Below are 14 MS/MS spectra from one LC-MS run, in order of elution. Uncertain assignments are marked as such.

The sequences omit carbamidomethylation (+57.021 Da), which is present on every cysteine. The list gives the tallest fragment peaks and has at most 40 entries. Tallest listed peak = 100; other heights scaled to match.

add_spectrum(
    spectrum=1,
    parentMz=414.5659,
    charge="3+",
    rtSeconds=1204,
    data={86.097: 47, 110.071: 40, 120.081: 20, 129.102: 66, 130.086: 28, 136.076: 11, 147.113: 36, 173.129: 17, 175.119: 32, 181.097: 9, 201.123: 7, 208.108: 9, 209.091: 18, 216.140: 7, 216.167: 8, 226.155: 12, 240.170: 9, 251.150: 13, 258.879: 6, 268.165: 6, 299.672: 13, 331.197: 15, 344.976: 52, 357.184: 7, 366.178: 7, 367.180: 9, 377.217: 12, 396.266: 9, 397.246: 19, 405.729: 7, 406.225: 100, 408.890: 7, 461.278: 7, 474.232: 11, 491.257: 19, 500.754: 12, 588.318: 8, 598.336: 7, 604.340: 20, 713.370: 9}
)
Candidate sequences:
1. KLHFCPKPSK, 90%
Modifications: only the fixed ones | Bond coverage: 3 of 9 | Taxon: Mus musculus
Fragment matches: 86.097 imm(L/I) | 110.071 imm(H) | 120.081 imm(F) | 129.102 y1-H2O | 130.086 y1-NH3 | 147.113 y1 | 331.197 y3 | 408.890 p-NH3^3 | 500.754 y8^2

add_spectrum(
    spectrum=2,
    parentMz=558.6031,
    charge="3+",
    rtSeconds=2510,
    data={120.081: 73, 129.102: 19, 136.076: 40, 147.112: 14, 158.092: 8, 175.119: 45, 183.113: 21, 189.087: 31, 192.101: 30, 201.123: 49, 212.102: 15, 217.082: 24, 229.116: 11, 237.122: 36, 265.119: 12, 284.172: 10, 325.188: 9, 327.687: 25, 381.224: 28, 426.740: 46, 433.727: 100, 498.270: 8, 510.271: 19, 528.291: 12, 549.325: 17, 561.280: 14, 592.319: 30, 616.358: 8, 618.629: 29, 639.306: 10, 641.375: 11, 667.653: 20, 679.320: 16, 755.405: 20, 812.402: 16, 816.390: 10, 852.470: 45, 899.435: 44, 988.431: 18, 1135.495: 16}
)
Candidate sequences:
1. KGCYVALDQEAYTR, 90%
Modifications: only the fixed ones | Bond coverage: 4 of 13 | Taxon: Mus musculus
Fragment matches: 136.076 imm(Y) | 158.092 y1-NH3 | 175.119 y1 | 510.271 y4 | 639.306 y5 | 679.320 b6

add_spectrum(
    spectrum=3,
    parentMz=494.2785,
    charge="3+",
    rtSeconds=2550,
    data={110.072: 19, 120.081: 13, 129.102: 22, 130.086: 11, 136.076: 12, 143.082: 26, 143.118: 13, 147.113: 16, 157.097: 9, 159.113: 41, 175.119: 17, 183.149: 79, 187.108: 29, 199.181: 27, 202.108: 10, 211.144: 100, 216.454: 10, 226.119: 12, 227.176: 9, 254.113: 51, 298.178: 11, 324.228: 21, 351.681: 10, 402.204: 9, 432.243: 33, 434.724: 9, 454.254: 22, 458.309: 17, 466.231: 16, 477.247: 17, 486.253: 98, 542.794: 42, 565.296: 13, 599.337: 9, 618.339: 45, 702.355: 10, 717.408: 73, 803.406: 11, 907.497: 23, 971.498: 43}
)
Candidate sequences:
1. VSPLLPATHVTM[+15.9949]AK, 99%
Modifications: oxidation on M12 | Bond coverage: 9 of 13 | Taxon: Mus musculus
Fragment matches: 110.072 imm(H) | 129.102 y1-H2O | 130.086 y1-NH3 | 147.113 y1 | 159.113 a2 | 187.108 b2 | 298.178 int SPL | 324.228 int PLL | 351.681 y6^2 | 402.204 y7^2 | 432.243 y12^3 | 454.254 y9-CH4SO^2 | 466.231 y4 | 477.247 y9-H2O^2 | 486.253 y9^2 | 542.794 y10^2 | 565.296 y5 | 599.337 y11^2 | 702.355 y6 | 803.406 y7 | 907.497 y9-CH4SO | 971.498 y9

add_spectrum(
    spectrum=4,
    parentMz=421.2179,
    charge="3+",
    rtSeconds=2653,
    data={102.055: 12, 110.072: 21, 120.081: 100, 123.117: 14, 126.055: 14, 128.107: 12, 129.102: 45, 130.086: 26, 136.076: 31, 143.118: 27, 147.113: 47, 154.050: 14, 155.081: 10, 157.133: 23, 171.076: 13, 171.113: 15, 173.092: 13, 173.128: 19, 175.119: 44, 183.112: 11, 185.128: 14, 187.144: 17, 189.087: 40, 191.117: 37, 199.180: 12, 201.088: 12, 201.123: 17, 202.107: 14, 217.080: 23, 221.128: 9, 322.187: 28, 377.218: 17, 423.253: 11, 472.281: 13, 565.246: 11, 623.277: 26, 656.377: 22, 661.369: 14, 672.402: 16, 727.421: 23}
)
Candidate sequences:
1. SEEAAITHYLK, 90%
Modifications: none | Bond coverage: 4 of 10
Fragment matches: 102.055 imm(E) | 110.072 imm(H) | 129.102 y1-H2O | 130.086 y1-NH3 | 136.076 imm(Y) | 147.113 y1 | 189.087 a2 | 217.080 b2 | 322.187 y5-H2O^2 | 423.253 y3 | 661.369 y5

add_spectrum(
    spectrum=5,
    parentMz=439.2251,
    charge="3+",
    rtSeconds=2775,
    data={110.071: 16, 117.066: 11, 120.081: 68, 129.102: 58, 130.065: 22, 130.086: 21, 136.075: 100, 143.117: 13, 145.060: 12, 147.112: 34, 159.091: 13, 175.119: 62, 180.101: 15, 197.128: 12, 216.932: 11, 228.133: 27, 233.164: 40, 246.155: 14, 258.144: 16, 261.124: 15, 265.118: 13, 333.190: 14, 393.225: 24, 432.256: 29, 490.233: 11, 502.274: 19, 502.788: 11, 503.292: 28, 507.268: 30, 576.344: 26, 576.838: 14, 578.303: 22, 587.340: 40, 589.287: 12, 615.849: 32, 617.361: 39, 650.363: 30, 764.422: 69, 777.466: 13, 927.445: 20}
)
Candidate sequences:
1. IM[+15.9949]KYWANFAR, 99%
Modifications: oxidation on M2 | Bond coverage: 7 of 9 | Taxon: Mus musculus
Fragment matches: 120.081 imm(F) | 136.075 imm(Y) | 159.091 imm(W) | 175.119 y1 | 197.128 b2-CH4SO | 246.155 y2 | 261.124 b2 | 393.225 y3 | 490.233 y4-NH3 | 507.268 y4 | 578.303 y5 | 927.445 y7

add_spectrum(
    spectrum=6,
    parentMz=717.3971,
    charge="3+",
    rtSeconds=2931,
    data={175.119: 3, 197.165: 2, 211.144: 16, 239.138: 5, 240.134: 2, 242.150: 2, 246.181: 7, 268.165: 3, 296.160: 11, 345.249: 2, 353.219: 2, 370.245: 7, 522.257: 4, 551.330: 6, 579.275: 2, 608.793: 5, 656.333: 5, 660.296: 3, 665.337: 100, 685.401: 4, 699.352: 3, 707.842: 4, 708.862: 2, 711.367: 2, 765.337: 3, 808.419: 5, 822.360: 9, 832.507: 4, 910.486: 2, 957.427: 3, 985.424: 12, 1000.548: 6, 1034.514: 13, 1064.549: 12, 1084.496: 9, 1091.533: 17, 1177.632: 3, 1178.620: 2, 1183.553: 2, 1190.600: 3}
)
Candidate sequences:
1. RSPPIPLAKVDATEQTDLAK, 90%
Modifications: none | Bond coverage: 5 of 19 | Taxon: Mus musculus
Fragment matches: 551.330 b5 | 832.507 b8 | 910.486 b17^2 | 1091.533 y10 | 1190.600 y11

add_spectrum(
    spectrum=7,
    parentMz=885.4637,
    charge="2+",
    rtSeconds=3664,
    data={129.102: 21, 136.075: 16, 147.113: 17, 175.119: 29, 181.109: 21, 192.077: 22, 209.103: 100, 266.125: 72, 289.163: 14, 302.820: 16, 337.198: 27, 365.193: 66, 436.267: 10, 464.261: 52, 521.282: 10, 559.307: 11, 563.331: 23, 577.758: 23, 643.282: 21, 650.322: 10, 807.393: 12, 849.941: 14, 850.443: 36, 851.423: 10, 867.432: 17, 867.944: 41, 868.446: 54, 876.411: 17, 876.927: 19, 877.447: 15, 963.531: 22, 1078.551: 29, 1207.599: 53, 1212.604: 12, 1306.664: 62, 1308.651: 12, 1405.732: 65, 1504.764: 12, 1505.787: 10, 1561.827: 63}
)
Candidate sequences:
1. AHGVVVEDITVEQAFR, 99%
Modifications: none | Bond coverage: 12 of 15 | Taxon: Mus musculus
Fragment matches: 175.119 y1 | 181.109 a2 | 209.103 b2 | 266.125 b3 | 337.198 a4 | 365.193 b4 | 436.267 a5 | 464.261 b5 | 521.282 y4 | 563.331 b6 | 650.322 y5 | 807.393 b8 | 849.941 y15^2 | 850.443 y7 | 963.531 y8 | 1078.551 y9 | 1207.599 y10 | 1306.664 y11 | 1405.732 y12 | 1561.827 y14

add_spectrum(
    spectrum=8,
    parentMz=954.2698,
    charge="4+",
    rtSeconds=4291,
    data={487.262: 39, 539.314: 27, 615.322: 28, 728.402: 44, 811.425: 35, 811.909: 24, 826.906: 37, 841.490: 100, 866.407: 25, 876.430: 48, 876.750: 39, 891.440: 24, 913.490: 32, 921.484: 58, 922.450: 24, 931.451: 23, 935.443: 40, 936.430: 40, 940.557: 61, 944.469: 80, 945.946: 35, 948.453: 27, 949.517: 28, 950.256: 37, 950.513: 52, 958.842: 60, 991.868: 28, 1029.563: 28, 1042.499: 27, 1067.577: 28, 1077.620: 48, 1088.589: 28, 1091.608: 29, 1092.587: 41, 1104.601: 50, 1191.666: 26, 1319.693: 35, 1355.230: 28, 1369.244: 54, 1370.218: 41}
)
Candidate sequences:
1. LQVVDRPLPVRGGNVGINSFGFGGSNVHVILQPNTR, 90%
Modifications: none | Bond coverage: 8 of 35 | Taxon: Mus musculus
Fragment matches: 487.262 y4 | 539.314 y9^2 | 615.322 y5 | 728.402 y6 | 811.425 y15-NH3^2 | 841.490 y7 | 940.557 y8 | 958.842 b28^3 | 991.868 b29^3 | 1029.563 b30^3 | 1077.620 y9 | 1088.589 b21^2 | 1319.693 b26^2 | 1369.244 b27^2

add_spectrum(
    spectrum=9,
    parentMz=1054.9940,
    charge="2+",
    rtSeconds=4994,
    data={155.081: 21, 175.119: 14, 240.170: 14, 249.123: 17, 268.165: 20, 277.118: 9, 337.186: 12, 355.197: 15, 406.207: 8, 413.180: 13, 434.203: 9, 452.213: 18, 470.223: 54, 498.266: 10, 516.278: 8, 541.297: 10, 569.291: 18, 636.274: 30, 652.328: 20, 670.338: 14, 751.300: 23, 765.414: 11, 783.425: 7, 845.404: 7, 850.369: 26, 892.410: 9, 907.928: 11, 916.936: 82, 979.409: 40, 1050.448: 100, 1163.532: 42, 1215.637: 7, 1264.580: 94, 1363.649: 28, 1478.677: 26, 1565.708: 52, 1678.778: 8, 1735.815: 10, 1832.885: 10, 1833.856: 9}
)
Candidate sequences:
1. EFPGLSDVTIAEVDCTAER, 99%
Modifications: only the fixed ones | Bond coverage: 14 of 18 | Taxon: Mus musculus
Fragment matches: 155.081 int PG | 175.119 y1 | 249.123 a2 | 268.165 int PGL | 277.118 b2 | 355.197 int PGLS | 413.180 b4-H2O | 470.223 int PGLSD | 569.291 int PGLSDV | 636.274 y5 | 751.300 y6 | 845.404 b8 | 850.369 y7 | 907.928 y17-H2O^2 | 916.936 y17^2 | 979.409 y8 | 1050.448 y9 | 1163.532 y10 | 1264.580 y11 | 1363.649 y12 | 1478.677 y13 | 1565.708 y14 | 1678.778 y15 | 1735.815 y16

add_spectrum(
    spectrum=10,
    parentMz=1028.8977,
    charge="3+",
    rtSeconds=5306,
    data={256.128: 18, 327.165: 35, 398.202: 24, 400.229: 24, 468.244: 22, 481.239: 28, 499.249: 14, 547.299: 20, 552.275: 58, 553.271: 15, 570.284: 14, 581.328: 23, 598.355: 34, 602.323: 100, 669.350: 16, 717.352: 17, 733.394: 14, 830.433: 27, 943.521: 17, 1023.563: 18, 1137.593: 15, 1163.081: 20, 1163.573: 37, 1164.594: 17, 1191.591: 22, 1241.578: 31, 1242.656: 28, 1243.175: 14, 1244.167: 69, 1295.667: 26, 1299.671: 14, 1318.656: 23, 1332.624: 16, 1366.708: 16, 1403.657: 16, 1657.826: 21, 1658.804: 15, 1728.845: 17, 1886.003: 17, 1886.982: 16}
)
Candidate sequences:
1. KDLLQPEVAVALLEAQAGTGHIIDPATSAR, 90%
Modifications: none | Bond coverage: 8 of 29 | Taxon: Mus musculus
Fragment matches: 468.244 int LQPE | 581.328 b5-NH3 | 598.355 b5 | 602.323 y6 | 717.352 y7 | 830.433 y8 | 943.521 y9 | 1137.593 y11 | 1244.167 y25^2 | 1295.667 y13 | 1299.671 y26-NH3^2 | 1366.708 y14

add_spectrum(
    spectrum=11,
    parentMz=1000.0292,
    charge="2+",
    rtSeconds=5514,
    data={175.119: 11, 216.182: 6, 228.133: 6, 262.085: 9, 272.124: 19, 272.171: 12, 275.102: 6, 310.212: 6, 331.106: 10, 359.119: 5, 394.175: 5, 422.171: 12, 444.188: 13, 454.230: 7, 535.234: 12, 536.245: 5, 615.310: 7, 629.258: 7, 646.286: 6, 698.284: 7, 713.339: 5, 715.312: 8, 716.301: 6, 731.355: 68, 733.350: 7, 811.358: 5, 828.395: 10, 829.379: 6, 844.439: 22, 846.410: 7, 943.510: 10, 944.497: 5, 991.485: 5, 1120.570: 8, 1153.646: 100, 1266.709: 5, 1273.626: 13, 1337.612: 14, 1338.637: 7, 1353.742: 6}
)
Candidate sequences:
1. DGVINM[+15.9949]SIPIVLPVSADDK, 90%
Modifications: oxidation on M6 | Bond coverage: 7 of 18
Fragment matches: 228.133 int IN | 262.085 int NM[+15.9949] | 272.124 b3 | 310.212 int PIV | 535.234 y5 | 629.258 b6-NH3 | 646.286 b6 | 713.339 y7-H2O | 715.312 b7-H2O | 716.301 b7-NH3 | 731.355 y7 | 828.395 b8-H2O | 829.379 b8-NH3 | 844.439 y8 | 846.410 b8 | 943.510 y9 | 1153.646 y11 | 1353.742 y13

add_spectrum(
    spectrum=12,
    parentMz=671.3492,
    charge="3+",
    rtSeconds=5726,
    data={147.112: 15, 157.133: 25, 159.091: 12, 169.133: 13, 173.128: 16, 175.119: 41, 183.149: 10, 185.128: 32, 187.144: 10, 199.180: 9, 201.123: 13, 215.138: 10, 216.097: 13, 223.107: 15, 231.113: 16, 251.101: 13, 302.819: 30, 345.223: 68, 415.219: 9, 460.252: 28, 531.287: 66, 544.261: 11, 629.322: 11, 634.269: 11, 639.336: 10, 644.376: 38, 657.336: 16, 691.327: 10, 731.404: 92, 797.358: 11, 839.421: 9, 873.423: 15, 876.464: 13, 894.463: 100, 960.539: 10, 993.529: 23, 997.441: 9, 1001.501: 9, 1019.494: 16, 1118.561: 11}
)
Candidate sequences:
1. IALTEEFSQVYSLADGIR, 99%
Modifications: none | Bond coverage: 10 of 17 | Taxon: Mus musculus
Fragment matches: 157.133 a2 | 173.128 int SL-CO | 175.119 y1 | 185.128 b2 | 187.144 int LT-CO | 201.123 int SL | 215.138 int LT | 216.097 int SQ | 223.107 int YS-CO | 251.101 int YS | 345.223 y3 | 415.219 int ALTE | 460.252 y4 | 531.287 y5 | 639.336 b6-H2O | 644.376 y6 | 657.336 b6 | 731.404 y7 | 873.423 b8-H2O | 876.464 y8-H2O | 894.463 y8 | 993.529 y9 | 1001.501 b9-H2O | 1019.494 b9 | 1118.561 b10

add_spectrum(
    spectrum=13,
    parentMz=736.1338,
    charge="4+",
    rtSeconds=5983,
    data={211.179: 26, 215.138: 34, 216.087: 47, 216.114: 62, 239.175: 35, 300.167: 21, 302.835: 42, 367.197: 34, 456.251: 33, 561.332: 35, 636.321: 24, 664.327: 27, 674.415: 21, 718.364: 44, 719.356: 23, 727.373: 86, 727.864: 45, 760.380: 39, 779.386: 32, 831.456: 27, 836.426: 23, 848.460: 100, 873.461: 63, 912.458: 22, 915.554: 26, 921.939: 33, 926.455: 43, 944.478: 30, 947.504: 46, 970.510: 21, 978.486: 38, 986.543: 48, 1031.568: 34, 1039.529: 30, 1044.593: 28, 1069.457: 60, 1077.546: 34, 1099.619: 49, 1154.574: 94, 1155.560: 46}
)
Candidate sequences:
1. RVPFMELIIPGITNGVEM[+15.9949]LNNMPSPR, 30%
2. RVPFMELIIPGITNGVEMLNNM[+15.9949]PSPR, 30%
Localization is not certain.
Fragment matches for the first candidate: 456.251 y4 | 760.380 b6 | 873.461 b7 | 921.939 y17^2 | 978.486 y18^2 | 986.543 b8 | 1099.619 b9

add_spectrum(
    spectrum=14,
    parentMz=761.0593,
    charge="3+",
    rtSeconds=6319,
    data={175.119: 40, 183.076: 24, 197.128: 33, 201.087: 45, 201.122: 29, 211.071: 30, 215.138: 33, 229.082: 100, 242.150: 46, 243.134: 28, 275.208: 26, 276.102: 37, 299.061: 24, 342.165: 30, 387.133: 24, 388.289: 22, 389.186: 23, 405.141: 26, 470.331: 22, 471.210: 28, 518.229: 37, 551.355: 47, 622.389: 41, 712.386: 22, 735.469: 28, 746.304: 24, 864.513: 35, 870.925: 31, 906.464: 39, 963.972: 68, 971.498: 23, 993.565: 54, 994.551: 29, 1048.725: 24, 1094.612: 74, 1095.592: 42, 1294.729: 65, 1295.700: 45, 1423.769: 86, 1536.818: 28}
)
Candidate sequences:
1. GLAIWEAYREFESAIVEAAR, 60%
Fragment matches: 175.119 y1 | 242.150 b3 | 712.386 y7-NH3 | 870.925 y15^2 | 963.972 y16^2

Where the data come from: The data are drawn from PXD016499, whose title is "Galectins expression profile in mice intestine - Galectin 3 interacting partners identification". The biological material was derived from Mus musculus. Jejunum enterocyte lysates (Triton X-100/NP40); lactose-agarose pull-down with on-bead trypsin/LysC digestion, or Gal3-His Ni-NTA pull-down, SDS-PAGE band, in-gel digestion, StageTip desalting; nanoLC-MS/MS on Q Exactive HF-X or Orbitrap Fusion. The sample: strain: C57BL/6; material: jejunum enterocytes. Enzyme used for proteolysis: trypsin. Fragmented by HCD.